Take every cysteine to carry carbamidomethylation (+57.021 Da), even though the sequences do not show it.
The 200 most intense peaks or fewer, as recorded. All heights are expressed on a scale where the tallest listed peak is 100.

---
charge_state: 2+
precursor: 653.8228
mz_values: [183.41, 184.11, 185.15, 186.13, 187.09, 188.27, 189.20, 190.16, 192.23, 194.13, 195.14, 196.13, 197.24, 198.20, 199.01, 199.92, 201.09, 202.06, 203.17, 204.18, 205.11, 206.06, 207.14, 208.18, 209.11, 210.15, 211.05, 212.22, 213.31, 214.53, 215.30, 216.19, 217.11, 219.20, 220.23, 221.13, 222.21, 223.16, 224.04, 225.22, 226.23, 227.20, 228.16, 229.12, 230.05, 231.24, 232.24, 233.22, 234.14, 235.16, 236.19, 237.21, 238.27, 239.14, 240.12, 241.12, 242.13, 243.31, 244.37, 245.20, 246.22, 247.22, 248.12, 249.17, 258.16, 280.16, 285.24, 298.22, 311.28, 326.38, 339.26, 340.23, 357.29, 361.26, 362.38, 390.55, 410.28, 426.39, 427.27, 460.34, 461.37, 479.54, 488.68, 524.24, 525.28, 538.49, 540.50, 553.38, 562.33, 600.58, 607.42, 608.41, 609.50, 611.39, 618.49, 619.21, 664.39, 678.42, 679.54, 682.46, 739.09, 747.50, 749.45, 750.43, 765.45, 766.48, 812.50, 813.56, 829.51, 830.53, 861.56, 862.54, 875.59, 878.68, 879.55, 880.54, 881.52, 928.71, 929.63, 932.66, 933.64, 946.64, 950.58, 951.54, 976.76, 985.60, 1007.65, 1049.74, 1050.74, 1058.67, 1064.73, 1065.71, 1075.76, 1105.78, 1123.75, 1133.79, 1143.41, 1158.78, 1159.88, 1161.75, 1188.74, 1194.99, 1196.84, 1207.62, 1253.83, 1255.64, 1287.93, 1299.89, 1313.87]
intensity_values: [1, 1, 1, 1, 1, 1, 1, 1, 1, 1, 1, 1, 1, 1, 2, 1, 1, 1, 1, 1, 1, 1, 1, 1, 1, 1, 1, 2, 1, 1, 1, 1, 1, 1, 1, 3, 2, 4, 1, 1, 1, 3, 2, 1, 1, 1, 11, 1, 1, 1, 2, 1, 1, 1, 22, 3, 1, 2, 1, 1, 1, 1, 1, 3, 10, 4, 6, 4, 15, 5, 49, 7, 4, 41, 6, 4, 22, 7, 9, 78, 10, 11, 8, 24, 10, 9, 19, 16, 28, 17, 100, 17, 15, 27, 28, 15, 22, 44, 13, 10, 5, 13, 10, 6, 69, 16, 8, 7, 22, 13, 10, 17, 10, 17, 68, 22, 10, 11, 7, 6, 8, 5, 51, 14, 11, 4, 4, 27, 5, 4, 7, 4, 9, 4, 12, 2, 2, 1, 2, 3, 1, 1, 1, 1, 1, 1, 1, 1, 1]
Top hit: not identified
Observed mass: 1305.631 Da

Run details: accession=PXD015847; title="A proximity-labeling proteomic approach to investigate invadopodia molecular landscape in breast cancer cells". The biological source of the sample is Homo sapiens. Sample details: strain: MDA-MB-231; material: cells; extract: avidin pulldown of biotinylated proteins. The sample was digested using trypsin. The instrument was LTQ Orbitrap Velos. Fragment tolerance: 0.5 m/z.